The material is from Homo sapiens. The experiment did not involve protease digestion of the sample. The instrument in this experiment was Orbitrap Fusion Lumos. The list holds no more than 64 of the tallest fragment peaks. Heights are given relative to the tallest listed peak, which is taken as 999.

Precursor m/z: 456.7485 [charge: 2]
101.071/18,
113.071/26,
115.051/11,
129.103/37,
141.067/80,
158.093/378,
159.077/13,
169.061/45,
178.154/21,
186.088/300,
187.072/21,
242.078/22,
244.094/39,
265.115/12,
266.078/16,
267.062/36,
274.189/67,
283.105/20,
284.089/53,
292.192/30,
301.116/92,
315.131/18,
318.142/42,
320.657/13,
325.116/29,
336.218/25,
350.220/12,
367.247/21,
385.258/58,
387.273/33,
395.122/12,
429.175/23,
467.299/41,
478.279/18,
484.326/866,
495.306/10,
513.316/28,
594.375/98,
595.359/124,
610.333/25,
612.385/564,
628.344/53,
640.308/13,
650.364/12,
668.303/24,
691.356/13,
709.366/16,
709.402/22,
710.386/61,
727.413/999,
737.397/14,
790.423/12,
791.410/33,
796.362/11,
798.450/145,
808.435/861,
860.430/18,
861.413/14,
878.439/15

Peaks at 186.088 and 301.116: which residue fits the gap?
The gap amounts to 115.028; the matching residue is aspartate (D) at residue mass 115.027.

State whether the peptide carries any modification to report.
Negative.

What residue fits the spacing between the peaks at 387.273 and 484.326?
Difference 97.053, in line with proline (P) (residue mass 97.053).

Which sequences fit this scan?
NADQPLRV (very strong)

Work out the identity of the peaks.
- y6, 727.413
- y4, 484.326
- y5, 612.385
- a2, 158.093
- b2, 186.088
- y7, 798.450
- y5-NH3, 595.359
- b3, 301.116
- y2, 274.189
- y6-NH3, 710.386
- b3-NH3, 284.089
- b2-NH3, 169.061
- y4-NH3, 467.299
- int(DQ), 244.094
- y3, 387.273
- b4, 429.175
- y6-H2O, 709.402
- int(PLR), 367.247
- int(AD), 187.072
- b3-H2O, 283.105
- imm. Q, 101.071
- int(ADQ), 315.131
- int(AD-CO), 159.077
- int(QPLR), 495.306

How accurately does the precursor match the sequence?
Expected m/z 456.7485; deviation 0.0 ppm.